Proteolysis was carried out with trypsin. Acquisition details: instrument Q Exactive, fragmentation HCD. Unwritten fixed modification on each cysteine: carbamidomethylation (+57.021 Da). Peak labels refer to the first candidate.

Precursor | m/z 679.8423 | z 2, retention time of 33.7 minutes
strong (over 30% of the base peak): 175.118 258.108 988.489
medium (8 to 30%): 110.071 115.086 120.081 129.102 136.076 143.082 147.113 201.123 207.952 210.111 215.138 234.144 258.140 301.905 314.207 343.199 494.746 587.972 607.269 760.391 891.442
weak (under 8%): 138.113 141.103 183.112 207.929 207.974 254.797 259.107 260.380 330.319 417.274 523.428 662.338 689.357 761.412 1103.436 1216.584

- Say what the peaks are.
  y1 +R 175.12 | y6 689.36 | y7 +A 760.39 | y8 +M 891.44 | y9 +P 988.49 | y9++ 494.75 | y11 +DL 1216.58 | b2 +AA 143.08 | b3 +D 258.11 | a2 115.09 | internal-SI-H2O 183.11 | internal-SI 201.12

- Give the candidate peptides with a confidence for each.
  {"AADLPMAQASIDR": 0.99}